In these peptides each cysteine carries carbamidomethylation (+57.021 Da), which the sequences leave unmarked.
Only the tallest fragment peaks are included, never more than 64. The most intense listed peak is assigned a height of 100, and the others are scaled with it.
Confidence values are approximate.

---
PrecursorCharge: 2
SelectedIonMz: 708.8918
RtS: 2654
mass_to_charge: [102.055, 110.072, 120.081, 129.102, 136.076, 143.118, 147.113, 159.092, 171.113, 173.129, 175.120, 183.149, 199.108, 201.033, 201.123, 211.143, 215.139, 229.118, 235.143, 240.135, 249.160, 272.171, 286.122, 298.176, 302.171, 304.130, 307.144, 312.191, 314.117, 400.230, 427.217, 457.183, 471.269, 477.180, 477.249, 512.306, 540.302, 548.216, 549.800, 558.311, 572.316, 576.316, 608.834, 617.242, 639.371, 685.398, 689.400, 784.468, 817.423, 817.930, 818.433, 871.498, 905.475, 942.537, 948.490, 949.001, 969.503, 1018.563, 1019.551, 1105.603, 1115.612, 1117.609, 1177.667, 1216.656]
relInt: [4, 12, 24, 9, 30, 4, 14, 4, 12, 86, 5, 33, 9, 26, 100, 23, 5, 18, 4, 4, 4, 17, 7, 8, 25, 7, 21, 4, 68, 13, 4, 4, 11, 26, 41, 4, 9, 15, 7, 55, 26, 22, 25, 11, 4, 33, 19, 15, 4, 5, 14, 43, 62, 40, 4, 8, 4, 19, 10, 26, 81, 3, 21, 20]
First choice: SITPLSELVGLCK (99%)
Precursor mass error: -0.3 ppm; Protein: Condensin complex subunit 3 (NCAPG, Q9BPX3); Location: 306-318; Species: Homo sapiens; Neutral mass: 1415.769 Da
Assigned peaks: 102.055 immonium E, 129.102 y1-H2O, 143.118 int GL-CO, 147.113 y1, 171.113 int GL, 173.129 a2, 183.149 int PL-CO, 199.108 int TP, 201.123 b2, 211.143 int PL, 215.139 int IT, 298.176 int PLS, 302.171 b3, 307.144 y2, 312.191 int ITP, 427.217 int PLSE, 477.249 y4, 512.306 b5, 540.302 int PLSEL, 549.800 y10-NH3^2, 558.311 y10^2, 576.316 y5, 608.834 y11^2, 639.371 int PLSELV, 689.400 y6, 905.475 y8, 1018.563 y9, 1115.612 y10, 1216.656 y11

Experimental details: Taxon: Homo sapiens. Conditions of this sample: run type: fraction series; strain: MHCC97H; material: cells; health: hepatocellular carcinoma; method: Q Exactive, data-dependent LC-MS/MS; fraction: fraction 15. Fragmentation was carried out by HCD.